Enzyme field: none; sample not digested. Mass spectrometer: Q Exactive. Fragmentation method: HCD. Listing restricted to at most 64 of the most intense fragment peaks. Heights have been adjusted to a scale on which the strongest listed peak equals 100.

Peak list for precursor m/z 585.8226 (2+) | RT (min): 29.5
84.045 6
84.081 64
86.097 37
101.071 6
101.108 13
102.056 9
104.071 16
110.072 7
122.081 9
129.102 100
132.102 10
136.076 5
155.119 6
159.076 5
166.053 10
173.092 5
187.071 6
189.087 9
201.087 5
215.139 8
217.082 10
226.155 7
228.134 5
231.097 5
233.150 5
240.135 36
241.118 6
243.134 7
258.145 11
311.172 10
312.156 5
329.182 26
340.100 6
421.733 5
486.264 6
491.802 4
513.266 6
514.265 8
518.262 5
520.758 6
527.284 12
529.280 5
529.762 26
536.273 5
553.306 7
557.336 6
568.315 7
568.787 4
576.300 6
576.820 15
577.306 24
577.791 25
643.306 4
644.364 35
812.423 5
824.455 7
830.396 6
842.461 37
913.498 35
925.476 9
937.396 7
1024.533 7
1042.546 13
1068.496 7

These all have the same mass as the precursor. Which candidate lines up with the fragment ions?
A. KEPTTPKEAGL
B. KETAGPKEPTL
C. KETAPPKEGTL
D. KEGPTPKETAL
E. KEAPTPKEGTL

Candidate E: KEAPTPKEGTL.

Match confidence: very high
Labelled peaks: 84.045 is immonium E-18, 84.081 is immonium K-17, 86.097 is immonium L/I, 101.108 is a1, 102.056 is immonium E, 132.102 is y1, 159.076 is int(GT), 173.092 is int(EA-28), 187.071 is int(EG), 201.087 is int(EA), 215.139 is y2-18, 226.155 is int(PK), 233.150 is y2, 240.135 is b2-18, 241.118 is b2-17, 258.145 is b2, 311.172 is b3-18, 312.156 is b3-17, 329.182 is b3, 421.733 is y8^2, 513.266 is y10-17^2, 527.284 is b5, 576.820 is precursor-18^2, 577.306 is precursor-17^2, 644.364 is y6, 824.455 is y8-18, 842.461 is y8, 913.498 is y9, 1024.533 is y10-18, 1042.546 is y10